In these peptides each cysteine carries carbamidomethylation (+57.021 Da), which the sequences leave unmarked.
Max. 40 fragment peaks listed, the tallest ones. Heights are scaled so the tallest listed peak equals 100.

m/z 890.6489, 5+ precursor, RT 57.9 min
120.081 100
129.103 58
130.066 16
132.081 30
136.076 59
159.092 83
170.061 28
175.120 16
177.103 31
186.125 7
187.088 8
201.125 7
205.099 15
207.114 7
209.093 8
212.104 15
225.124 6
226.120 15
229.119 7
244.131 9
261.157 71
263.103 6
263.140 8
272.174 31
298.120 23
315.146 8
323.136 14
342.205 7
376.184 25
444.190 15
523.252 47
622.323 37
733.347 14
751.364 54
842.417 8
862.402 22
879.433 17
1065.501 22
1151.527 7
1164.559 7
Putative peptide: GFGEDFKQLESFYIQTLLDIVSSYGKGYVVWQEVFDNK
Assignment confidence: fairly confident
Modified residues: none; Formula: C209H302N46O62; Mass error: +4.2 ppm; Bonds covered: 10 of 37; Precursor neutral mass: 4448.208 Da; Order not shown by the fragments: G1-F2, G3-E10, S11-V29, N37-K38
Peak annotations: {"imm(F)": 120.081, "imm(W)": 159.092, "y2+": 261.157, "imm(Y)": 136.076, "y1-H2O+": 129.103, "y6+": 751.364, "y4+": 523.252, "y5+": 622.323, "a2+": 177.103, "y3+": 376.184, "y7-NH3+": 862.402, "y8+": 1065.501, "y7+": 879.433, "internal-WQE": 444.190, "b2+": 205.099, "y6-H2O+": 733.347, "y2-NH3+": 244.131, "internal-WQ": 315.146, "internal-YV": 263.140, "b2-H2O+": 187.088, "y9+": 1164.559, "internal-LLD": 342.205, "internal-LD": 229.119, "internal-GK": 186.125, "b10+": 1151.527, "internal-LD-CO": 201.125, "internal-DF": 263.103}

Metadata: Sample origin: Homo sapiens. Protein digestion was performed with trypsin. The fragmentation method was HCD.